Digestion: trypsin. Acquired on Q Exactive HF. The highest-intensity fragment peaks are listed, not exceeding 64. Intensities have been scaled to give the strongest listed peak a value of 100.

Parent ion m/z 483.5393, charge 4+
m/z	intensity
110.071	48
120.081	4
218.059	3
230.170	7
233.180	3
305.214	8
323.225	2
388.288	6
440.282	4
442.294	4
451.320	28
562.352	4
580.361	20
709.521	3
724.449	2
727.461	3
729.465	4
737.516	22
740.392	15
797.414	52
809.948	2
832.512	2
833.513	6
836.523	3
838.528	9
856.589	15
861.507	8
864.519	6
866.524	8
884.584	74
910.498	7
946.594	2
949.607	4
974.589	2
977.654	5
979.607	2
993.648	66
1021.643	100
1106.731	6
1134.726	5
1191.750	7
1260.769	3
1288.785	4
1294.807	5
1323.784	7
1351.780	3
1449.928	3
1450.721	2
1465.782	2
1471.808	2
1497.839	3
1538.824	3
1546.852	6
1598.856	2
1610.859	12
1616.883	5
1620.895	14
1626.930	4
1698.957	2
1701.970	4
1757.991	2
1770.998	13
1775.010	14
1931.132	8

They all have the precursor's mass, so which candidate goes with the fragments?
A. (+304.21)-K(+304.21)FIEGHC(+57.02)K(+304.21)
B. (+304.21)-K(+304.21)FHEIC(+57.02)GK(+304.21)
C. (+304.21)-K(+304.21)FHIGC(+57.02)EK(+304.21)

Choice C, (+304.21)-K(+304.21)FHIGC(+57.02)EK(+304.21).

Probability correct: 0.99
Peak annotations: {"imm(H)": 110.071, "imm(F)": 120.081, "internal GC(+57.02)": 218.059, "cleaved tag": 305.214, "y1": 451.320, "y2-H2O": 562.352, "y2": 580.361, "a1": 709.521, "b1": 737.516, "y3": 740.392, "y4": 797.414, "a2": 856.589, "b2": 884.584, "y5": 910.498, "a3": 993.648, "b3": 1021.643, "a4": 1106.731, "b4": 1134.726, "b5": 1191.750, "a6": 1323.784, "b6": 1351.780, "precursor": 1931.132}